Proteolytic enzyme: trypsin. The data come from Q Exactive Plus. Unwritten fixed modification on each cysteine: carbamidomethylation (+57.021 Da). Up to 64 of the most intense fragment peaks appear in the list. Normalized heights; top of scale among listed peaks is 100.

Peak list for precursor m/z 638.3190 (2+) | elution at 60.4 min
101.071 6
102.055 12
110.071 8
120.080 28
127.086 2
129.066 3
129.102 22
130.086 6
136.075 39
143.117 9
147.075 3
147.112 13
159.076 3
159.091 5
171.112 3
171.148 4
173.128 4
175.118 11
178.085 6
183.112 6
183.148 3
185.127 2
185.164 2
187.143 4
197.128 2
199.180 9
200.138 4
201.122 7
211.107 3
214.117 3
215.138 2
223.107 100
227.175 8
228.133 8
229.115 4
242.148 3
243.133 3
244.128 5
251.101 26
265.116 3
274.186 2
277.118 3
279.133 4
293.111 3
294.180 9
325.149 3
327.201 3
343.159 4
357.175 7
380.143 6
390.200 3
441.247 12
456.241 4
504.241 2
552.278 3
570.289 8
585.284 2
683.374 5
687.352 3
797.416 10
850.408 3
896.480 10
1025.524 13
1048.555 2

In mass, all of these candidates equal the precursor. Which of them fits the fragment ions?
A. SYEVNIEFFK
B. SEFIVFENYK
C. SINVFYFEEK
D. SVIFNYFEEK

A: SYEVNIEFFK.

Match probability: 0.99
Interpreted peaks:
y1 147.112
y2 294.180
y3 441.247
y4 570.289
y5 683.374
y6 797.416
y7 896.480
y8 1025.524
b2 251.101
b3 380.143
y1-H2O 129.102
y1-NH3 130.086
y4-H2O 552.278
a2 223.107
internal-NI-CO 200.138
internal-EV-CO 201.122
internal-EV-H2O 211.107
internal-VN 214.117
internal-IE-CO 215.138
internal-NI 228.133
internal-EV 229.115
internal-IE 243.133
internal-YE-CO 265.116
internal-EF 277.118
internal-YE 293.111
internal-EVN-H2O 325.149
internal-VNI 327.201
internal-EVN 343.159
internal-NIE 357.175
internal-IEF 390.200
internal-EVNI 456.241
internal-NIEF 504.241
imm. E 102.055
imm. F 120.080
imm. Y 136.075